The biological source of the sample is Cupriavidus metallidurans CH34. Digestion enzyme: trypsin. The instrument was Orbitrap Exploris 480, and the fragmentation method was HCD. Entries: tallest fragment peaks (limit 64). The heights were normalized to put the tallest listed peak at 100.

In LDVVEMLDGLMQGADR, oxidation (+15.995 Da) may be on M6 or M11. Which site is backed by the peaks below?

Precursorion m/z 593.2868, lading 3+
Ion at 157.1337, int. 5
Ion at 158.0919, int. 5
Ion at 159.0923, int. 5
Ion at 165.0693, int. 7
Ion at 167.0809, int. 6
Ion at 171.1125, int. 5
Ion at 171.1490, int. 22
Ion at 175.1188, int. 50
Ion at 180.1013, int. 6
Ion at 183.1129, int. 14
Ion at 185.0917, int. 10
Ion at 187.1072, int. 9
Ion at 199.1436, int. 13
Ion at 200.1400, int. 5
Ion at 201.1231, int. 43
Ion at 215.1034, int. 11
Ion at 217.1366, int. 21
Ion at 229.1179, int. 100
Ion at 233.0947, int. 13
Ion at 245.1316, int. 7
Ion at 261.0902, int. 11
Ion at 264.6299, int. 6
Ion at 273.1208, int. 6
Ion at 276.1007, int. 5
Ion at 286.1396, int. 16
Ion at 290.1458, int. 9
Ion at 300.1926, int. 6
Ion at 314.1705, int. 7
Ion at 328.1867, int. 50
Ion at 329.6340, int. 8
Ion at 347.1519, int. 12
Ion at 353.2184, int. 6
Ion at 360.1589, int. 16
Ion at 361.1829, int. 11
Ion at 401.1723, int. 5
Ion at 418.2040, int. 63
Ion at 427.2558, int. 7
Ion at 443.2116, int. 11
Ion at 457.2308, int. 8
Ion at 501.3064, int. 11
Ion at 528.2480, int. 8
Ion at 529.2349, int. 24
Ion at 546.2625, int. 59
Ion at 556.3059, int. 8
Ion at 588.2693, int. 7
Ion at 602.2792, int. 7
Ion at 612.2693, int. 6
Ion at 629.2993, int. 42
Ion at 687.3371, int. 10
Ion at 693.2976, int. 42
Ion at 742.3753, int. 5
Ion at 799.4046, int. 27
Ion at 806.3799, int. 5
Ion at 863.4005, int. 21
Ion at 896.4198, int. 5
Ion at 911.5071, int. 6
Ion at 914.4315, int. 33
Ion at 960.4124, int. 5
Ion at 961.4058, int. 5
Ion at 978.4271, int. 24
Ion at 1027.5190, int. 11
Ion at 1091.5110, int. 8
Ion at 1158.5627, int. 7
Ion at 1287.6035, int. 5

It sits on M11: LDVVEMLDGLM[Oxidation]QGADR. There is a fit between y6+ at 693.2976, y8+ at 863.4005 and y9+ at 978.4271 and M11, and none between y6+ at 693.2976, y8+ at 863.4005 and y9+ at 978.4271 and M6.

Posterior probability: 99%
Ions assigned:
| m/z | ion |
|---|---|
| 158.09 | y1-NH3+ |
| 171.11 | internal GL |
| 171.15 | internal VV-CO |
| 175.12 | y1+ |
| 187.11 | internal DV-CO |
| 199.14 | internal VV |
| 201.12 | a2+ |
| 215.10 | internal DV |
| 217.14 | internal ML-CO |
| 229.12 | b2+ |
| 233.09 | internal EM-CO |
| 245.13 | internal ML |
| 261.09 | internal EM |
| 264.63 | y5-H2O++ |
| 273.12 | y2-NH3+ |
| 276.10 | internal M[Oxidation]Q |
| 286.14 | internal LDG |
| 290.15 | y2+ |
| 300.19 | a3+ |
| 314.17 | internal DVV |
| 328.19 | b3+ |
| 347.15 | y6++ |
| 360.16 | internal VEM |
| 361.18 | y3+ |
| 418.20 | y4+ |
| 427.26 | b4+ |
| 443.21 | internal DVVE |
| 528.25 | y5-H2O+ |
| 529.23 | y5-NH3+ |
| 546.26 | y5+ |
| 629.30 | y6-CH4SO+ |
| 687.34 | b6+ |
| 693.30 | y6+ |
| 799.40 | y8-CH4SO+ |
| 806.38 | y7+ |
| 863.40 | y8+ |
| 914.43 | y9-CH4SO+ |
| 960.41 | y9-H2O+ |
| 961.41 | y9-NH3+ |
| 978.43 | y9+ |
| 1027.52 | y10-CH4SO+ |
| 1091.51 | y10+ |
| 1158.56 | y11-CH4SO+ |
| 1287.60 | y12-CH4SO+ |